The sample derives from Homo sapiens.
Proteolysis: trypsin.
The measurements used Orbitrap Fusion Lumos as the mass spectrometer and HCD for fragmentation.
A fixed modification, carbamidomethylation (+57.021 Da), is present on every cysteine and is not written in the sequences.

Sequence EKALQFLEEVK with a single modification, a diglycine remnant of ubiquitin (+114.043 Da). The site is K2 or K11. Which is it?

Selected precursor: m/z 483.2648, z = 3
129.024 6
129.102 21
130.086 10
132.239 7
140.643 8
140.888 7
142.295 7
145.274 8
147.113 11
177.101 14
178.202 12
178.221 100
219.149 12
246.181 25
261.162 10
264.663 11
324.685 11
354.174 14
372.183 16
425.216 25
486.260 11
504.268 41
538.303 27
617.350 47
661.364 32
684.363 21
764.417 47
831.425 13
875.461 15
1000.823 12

The modification must be on K2, not on K11, to fit y_4 at 504.268, y_5 at 617.350 and y_6 at 764.417. The modified residue is K2: EK(gg)ALQFLEEVK.

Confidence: confident
Explained peaks: 129.102 -> y_1-18, 130.086 -> y_1-17, 147.113 -> y_1, 246.181 -> y_2, 261.162 -> FL internal, 354.174 -> b_2-18, 372.183 -> b_2, 425.216 -> b_3-18, 486.260 -> y_4-18, 504.268 -> y_4, 538.303 -> b_4-18, 617.350 -> y_5, 684.363 -> b_5, 764.417 -> y_6, 831.425 -> b_6, 875.461 -> y_7-17